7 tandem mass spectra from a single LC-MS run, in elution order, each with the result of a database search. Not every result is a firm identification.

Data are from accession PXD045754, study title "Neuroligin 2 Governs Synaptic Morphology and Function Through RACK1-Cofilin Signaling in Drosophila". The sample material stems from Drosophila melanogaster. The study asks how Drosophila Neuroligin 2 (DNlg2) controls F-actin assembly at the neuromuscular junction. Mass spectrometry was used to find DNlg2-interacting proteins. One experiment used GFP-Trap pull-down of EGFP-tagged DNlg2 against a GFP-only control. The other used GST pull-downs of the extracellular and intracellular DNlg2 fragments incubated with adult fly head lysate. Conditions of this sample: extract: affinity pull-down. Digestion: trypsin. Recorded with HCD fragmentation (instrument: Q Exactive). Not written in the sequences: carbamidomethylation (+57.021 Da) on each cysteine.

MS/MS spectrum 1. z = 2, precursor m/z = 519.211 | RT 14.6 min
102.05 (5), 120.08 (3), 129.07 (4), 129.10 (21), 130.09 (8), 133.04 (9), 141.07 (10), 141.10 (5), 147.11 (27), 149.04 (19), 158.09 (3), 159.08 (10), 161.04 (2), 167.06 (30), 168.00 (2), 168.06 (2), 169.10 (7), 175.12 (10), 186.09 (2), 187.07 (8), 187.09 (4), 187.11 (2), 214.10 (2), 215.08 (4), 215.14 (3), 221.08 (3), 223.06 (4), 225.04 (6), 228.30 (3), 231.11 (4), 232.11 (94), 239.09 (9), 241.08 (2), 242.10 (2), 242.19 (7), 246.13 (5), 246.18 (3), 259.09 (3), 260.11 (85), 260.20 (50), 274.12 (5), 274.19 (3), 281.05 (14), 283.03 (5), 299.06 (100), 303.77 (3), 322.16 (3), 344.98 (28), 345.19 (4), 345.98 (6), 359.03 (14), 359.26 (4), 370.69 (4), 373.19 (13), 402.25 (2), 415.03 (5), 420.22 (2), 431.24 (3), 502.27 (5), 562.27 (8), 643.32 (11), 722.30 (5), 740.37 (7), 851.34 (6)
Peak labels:
175.12 → y1
402.25 → y3
562.27 → y4
722.30 → y5
851.34 → y6
187.07 → b2
158.09 → y1-NH3
159.08 → a2
102.05 → Imm-E
133.04 → Imm-C(cam)
Interpretation: GEECCNLR
Match probability: 90%

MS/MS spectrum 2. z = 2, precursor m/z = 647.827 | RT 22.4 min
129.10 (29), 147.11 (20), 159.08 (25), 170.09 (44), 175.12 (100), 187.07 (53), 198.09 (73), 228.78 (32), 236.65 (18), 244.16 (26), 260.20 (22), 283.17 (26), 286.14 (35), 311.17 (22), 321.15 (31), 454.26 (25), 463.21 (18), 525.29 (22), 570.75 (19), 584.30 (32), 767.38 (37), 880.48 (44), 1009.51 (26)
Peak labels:
175.12 → y1
525.29 → y4
767.38 → y6
880.48 → y7
1009.51 → y8
187.07 → b2
286.14 → b3
159.08 → a2
Interpretation: DAVEINQVHNR
Match probability: 99%

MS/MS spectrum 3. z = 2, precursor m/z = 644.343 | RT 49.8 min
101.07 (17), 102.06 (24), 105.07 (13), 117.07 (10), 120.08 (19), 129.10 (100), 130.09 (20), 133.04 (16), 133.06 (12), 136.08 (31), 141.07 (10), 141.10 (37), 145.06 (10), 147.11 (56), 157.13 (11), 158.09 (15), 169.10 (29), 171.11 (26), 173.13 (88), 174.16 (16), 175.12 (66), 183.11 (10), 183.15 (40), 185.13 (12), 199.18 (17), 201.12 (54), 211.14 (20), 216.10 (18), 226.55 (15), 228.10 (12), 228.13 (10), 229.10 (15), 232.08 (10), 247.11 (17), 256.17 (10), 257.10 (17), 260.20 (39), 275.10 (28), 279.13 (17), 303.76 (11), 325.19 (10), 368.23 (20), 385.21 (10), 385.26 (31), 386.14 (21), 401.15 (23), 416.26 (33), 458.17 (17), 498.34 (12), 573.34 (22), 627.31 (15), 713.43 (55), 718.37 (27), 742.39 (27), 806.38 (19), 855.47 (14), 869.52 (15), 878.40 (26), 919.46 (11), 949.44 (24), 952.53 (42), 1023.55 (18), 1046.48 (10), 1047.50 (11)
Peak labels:
175.12 → y1
385.26 → y3
498.34 → y4
713.43 → y6
869.52 → y8
275.10 → b2
158.09 → y1-NH3
368.23 → y3-NH3
257.10 → b2-H2O
401.15 → b4-H2O
458.17 → b5-H2O
247.11 → a2
101.07 → Imm-Q
136.08 → Imm-Y
Interpretation: [-17.0265]-QYGSGVSQLPLR
Match probability: 90%

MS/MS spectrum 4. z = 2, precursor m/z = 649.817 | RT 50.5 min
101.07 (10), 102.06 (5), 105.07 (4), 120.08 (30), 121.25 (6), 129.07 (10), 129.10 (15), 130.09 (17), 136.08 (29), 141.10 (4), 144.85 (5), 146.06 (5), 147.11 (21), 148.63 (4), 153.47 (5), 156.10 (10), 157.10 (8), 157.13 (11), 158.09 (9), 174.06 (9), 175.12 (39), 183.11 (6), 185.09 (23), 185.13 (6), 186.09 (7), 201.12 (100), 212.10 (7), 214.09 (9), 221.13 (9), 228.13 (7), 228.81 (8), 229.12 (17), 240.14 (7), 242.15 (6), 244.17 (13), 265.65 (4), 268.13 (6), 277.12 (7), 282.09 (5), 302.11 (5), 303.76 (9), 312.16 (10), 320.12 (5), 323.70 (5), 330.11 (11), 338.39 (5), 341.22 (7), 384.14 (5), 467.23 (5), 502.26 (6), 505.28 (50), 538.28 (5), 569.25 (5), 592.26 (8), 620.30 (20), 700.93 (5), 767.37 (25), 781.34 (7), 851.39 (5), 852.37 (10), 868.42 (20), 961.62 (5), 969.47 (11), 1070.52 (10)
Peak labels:
175.12 → y1
505.28 → y5
620.30 → y6
767.37 → y7
868.42 → y8
969.47 → y9
1070.52 → y10
229.12 → b2
851.39 → b8
158.09 → y1-NH3
312.16 → b3-H2O
201.12 → a2
120.08 → Imm-F
Interpretation: DITTTFDGTTAR
Match probability: 99%

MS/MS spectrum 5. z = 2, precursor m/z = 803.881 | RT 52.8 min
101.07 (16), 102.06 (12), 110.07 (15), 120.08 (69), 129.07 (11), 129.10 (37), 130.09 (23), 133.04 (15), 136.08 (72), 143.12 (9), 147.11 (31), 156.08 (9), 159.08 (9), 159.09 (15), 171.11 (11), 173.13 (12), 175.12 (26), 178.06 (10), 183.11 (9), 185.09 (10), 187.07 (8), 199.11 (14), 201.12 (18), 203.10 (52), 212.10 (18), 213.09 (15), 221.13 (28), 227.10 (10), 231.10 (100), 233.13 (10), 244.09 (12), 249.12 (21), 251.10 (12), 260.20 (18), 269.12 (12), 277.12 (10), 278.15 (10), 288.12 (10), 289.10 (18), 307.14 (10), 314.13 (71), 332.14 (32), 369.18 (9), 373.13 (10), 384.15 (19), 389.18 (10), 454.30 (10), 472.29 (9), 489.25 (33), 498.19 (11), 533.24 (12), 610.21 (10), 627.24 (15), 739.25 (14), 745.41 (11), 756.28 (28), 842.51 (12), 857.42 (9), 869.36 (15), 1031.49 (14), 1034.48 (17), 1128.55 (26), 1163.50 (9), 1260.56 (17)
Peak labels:
147.11 → y1
260.20 → y2
745.41 → y6
1031.49 → y9
1128.55 → y10
231.10 → b2
332.14 → b3
129.10 → y1-H2O
130.09 → y1-NH3
213.09 → b2-H2O
314.13 → b3-H2O
203.10 → a2
269.12 → int(PGN)
373.13 → int(NEE)
384.15 → int(PGND)
498.19 → int(PGNDN)
627.24 → int(PGNDNE)
102.06 → Imm-E
120.08 → Imm-F
Interpretation: TETFPGNDNEEILK
Match probability: 99%

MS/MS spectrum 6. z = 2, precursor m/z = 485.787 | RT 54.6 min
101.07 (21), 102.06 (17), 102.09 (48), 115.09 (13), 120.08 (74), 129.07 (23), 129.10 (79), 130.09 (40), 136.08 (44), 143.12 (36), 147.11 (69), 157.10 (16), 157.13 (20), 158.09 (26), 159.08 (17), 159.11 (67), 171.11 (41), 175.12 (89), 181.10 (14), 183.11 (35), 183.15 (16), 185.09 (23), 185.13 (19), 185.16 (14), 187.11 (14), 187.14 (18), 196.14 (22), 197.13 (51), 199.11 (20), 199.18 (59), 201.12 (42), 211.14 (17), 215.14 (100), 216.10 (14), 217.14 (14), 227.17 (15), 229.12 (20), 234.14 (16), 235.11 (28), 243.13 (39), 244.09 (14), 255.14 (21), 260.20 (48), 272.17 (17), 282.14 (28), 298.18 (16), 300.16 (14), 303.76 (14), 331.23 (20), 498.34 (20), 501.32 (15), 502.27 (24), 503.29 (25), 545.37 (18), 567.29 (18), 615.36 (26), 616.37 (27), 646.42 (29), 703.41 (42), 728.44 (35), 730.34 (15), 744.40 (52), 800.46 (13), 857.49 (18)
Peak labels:
175.12 → y1
501.32 → y4
744.40 → y6
857.49 → y7
227.17 → b2
158.09 → y1-NH3
199.18 → a2
102.06 → Imm-E
Interpretation: LINEVNLR
Match probability: 80%

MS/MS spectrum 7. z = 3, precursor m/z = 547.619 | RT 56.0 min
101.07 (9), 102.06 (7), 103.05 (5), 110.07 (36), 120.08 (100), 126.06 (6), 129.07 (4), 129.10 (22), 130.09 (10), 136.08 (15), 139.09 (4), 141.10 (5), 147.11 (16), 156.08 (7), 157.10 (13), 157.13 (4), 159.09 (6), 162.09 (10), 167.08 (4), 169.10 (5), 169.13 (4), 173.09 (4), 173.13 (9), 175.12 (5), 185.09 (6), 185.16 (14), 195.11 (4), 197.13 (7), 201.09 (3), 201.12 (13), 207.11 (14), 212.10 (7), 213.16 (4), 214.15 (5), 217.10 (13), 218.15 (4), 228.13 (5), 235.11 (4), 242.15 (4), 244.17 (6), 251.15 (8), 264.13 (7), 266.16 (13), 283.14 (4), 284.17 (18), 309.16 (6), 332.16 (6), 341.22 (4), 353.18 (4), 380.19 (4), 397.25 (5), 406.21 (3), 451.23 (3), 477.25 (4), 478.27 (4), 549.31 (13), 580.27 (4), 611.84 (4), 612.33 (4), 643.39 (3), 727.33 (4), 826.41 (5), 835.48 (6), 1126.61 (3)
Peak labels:
147.11 → y1
284.17 → y2
397.25 → y3
643.39 → y5
611.84 → y11++
235.11 → b2
727.33 → b7
129.10 → y1-H2O
130.09 → y1-NH3
266.16 → y2-H2O
217.10 → b2-H2O
207.11 → a2
157.10 → int(SP-CO)
167.08 → int(SP-H2O)
173.09 → int(AE-CO)
185.09 → int(SP)
185.16 → int(VI-CO)
195.11 → int(PP)
201.09 → int(AE)
212.10 → int(PN)
213.16 → int(VI)
251.15 → int(IH)
283.14 → int(PNA)
309.16 → int(PPN)
380.19 → int(PPNA)
406.21 → int(PPPN)
580.27 → int(PPNAAE)
102.06 → Imm-E
110.07 → Imm-H
120.08 → Imm-F
612.33 → y11++ isotope
Interpretation: FSSPPPNAAEFVIHK
Match probability: 99%